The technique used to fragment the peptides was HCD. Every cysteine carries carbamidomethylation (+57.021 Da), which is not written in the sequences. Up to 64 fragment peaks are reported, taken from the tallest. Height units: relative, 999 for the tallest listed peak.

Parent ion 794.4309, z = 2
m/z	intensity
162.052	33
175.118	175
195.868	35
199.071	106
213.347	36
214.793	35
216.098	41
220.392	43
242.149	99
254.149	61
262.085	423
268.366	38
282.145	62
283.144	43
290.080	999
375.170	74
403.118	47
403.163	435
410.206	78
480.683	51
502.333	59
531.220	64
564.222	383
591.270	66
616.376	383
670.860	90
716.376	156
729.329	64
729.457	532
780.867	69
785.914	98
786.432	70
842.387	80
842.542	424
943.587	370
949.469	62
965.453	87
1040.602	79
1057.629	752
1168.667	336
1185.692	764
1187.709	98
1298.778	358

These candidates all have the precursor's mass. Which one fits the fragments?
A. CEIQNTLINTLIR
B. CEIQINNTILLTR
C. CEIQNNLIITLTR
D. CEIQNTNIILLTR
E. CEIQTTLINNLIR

Answer: A
In terms of matched b and y ions, the counts are 12 for A, 8 for B, 8 for C, 10 for D and 7 for E.

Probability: 99%
Identified fragments:
175.118 → y1
502.333 → y4
616.376 → y5
729.457 → y6
842.542 → y7
943.587 → y8
1057.629 → y9
1185.692 → y10
1298.778 → y11
290.080 → b2
403.163 → b3
531.220 → b4
1040.602 → y9-NH3
1168.667 → y10-NH3
262.085 → a2
375.170 → a3
785.914 → precursor-NH3²⁺
216.098 → NT internal
242.149 → IQ internal